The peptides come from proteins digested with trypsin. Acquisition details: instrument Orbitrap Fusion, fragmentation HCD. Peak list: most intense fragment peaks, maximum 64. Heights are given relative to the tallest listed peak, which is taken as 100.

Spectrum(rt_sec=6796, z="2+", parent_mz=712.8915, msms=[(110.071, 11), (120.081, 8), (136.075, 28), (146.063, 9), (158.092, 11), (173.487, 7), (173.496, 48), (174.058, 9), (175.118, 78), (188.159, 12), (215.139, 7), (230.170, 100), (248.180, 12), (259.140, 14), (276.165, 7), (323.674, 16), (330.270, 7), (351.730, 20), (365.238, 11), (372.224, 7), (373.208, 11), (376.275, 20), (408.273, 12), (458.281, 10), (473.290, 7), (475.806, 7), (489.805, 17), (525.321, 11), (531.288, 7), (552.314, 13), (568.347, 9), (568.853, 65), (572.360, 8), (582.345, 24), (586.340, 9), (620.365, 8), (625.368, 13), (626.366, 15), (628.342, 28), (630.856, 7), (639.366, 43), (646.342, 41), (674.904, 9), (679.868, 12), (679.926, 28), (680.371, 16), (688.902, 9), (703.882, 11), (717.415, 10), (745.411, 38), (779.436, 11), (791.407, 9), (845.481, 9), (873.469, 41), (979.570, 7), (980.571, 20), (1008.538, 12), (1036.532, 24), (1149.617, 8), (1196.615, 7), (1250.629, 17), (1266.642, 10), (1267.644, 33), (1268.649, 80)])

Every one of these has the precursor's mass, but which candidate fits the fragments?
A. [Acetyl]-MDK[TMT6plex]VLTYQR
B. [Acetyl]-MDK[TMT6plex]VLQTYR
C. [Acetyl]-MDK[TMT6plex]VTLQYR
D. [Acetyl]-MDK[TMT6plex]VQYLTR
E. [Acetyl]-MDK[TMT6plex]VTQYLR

The answer is D.

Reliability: 99%
Annotation: 175.12: y1; 276.17: y2; 552.31: y4; 680.37: y5; 779.44: y6; 568.85: y7++; 626.37: y8++; 174.06: b1; 646.34: b3; 745.41: b4; 373.21: b4++; 873.47: b5; 1036.53: b6; 1149.62: b7; 158.09: y1-NH3; 259.14: y2-NH3; 372.22: y3-NH3; 146.06: a1; 717.42: a4; 1008.54: a6; 703.88: precursor-H2O++; 572.36: int DK[TMT6plex]V; 136.08: imm(Y); 230.17: tag ion